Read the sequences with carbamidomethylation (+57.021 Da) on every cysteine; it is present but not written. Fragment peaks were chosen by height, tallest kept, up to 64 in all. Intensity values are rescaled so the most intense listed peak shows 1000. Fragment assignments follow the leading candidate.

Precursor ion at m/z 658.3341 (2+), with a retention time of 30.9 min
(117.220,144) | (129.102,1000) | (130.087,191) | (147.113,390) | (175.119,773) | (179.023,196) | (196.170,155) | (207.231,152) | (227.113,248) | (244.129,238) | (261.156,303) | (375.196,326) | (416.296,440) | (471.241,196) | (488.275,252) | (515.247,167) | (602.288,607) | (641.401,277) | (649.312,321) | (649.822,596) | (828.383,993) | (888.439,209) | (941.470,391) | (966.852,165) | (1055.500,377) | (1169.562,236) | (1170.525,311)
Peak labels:
| m/z | ion |
|---|---|
| 129.10 | y1-H2O |
| 130.09 | y1-NH3 |
| 147.11 | y1 |
| 227.11 | b2-NH3 |
| 244.13 | y2-NH3 |
| 261.16 | y2 |
| 375.20 | y3 |
| 471.24 | b9 2+ |
| 488.28 | y4 |
| 515.25 | b5 |
| 602.29 | b6 |
| 649.82 | prec-NH3 2+ |
| 828.38 | b8 |
| 888.44 | y8 |
| 941.47 | b9 |
| 1055.50 | b10 |
| 1169.56 | b11 |
Sequence: SRSPSSPELNNK
Conf.: confident
PTMs: none | Chemical formula: C53H90N18O21 | Error: +0.6 ppm | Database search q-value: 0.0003 | Protein match: Serine/arginine repetitive matrix protein 2 (SRRM2, Q9UQ35) | Protein positions: 1497-1508

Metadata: The study's record names Homo sapiens and Mus musculus. enzyme=trypsin. Which instrument? Q Exactive.